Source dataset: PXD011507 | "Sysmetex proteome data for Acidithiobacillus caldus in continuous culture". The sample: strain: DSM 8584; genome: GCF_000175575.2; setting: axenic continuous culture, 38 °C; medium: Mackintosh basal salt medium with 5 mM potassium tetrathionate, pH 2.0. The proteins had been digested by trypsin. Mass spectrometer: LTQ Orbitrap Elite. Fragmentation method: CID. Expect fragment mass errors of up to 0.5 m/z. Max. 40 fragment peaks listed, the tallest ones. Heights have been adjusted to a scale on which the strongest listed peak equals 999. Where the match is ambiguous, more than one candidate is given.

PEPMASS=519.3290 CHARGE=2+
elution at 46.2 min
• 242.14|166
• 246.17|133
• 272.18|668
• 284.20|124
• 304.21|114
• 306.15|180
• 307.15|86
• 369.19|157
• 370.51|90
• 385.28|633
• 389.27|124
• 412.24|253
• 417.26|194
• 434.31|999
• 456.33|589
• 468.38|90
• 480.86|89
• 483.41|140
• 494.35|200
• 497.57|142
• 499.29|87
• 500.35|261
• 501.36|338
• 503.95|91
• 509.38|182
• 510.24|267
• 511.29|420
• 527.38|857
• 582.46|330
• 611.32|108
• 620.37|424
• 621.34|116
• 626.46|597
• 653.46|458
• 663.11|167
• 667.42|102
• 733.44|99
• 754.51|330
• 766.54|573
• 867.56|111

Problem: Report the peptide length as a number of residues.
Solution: 10 residues in total.

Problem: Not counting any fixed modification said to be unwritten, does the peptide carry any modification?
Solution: No, nothing to report.

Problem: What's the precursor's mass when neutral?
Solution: The expression (m/z − 1.00728) × 2 evaluates to 1036.643 Da.

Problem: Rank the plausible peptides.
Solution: AVIQVAALPR
How sure: 99%
Alternatives: none in contention

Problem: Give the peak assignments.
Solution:
* 434.31 = y8²⁺
* 527.38 = y5
* 272.18 = y2
* 385.28 = y3
* 626.46 = y6
* 456.33 = y4
* 766.54 = b8
* 653.46 = b7
* 511.29 = b5
* 582.46 = b6
* 754.51 = y7
* 412.24 = b4
* 494.35 = b5-NH3
* 509.38 = y5-H2O
* 483.41 = a5
* 284.20 = b3
* 867.56 = y8

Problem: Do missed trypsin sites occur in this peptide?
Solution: The peptide contains none.

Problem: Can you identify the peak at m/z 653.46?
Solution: The signal at m/z 653.46 corresponds to b7, namely the first 7 residues (AVIQVAA), charge 1+.